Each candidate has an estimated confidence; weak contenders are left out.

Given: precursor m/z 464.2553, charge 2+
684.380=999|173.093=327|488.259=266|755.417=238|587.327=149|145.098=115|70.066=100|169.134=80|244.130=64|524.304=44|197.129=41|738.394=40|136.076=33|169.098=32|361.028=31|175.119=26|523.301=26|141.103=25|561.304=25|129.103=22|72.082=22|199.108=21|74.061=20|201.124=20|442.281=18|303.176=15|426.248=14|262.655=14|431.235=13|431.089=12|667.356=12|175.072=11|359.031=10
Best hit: TAAPVGQGAR (prob. 99%)
PTMs: none | Formula: C38H66N14O13 | Precursor mass error: +2.9 ppm | Matched intensity: 90% | Bonds covered: 7 of 9 | Observed mass: 926.496 Da
Explained peaks: y1 at 175.119; y3 at 303.176; y4 at 431.235; y5 at 488.259; y6 at 587.327; y7 at 684.380; y8 at 755.417; b2 at 173.093; b3 at 244.130; y7-NH3 at 667.356; y8-NH3 at 738.394; a1 at 74.061; a2 at 145.098; internal AP-CO at 141.103; internal AP at 169.098; internal PV-CO at 169.134; internal PV at 197.129; P immonium at 70.066; V immonium at 72.082

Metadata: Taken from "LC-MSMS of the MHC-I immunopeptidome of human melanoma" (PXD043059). Taxonomy: Homo sapiens. The sample: extract: MHC class I immunoprecipitated peptides. No protease digestion was performed before the peptides were measured. Measurements were performed with orbitrap as the instrument.